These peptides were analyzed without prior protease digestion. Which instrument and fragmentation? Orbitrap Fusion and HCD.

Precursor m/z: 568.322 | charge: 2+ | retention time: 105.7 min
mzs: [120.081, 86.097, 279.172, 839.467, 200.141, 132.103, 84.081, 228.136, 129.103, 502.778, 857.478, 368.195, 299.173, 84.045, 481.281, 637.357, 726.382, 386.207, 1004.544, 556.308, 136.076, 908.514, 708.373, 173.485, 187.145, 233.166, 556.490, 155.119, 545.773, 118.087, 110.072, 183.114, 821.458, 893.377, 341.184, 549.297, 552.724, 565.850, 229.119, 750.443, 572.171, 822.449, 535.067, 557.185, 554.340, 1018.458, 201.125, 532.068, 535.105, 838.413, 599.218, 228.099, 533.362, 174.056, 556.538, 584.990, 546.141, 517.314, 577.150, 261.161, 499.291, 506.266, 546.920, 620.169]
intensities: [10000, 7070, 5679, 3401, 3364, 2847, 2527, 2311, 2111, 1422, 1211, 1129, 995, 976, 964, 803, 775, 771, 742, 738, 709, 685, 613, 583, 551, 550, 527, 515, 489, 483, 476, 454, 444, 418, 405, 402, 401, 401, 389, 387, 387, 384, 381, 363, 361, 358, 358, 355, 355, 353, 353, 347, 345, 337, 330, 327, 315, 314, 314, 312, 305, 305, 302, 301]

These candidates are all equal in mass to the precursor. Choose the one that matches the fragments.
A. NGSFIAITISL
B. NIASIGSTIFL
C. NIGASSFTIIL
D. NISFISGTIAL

Option B: NIASIGSTIFL. Totals of matched b and y ions: 2 for A, 12 for B, 4 for C and 4 for D.

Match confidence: 99%
Peaks accounted for:
86.10: L/I immonium
120.08: F immonium
132.10: y1
183.11: int. SI-H2O
200.14: a2
201.13: int. SI
228.14: b2
261.16: y2-H2O
279.17: y2
299.17: b3
368.20: b4-H2O
386.21: b4
481.28: b5-H2O
499.29: b5
556.31: b6
637.36: y6
726.38: b8-H2O
750.44: y7
839.47: b9-H2O
857.48: b9
908.51: y9
1004.54: b10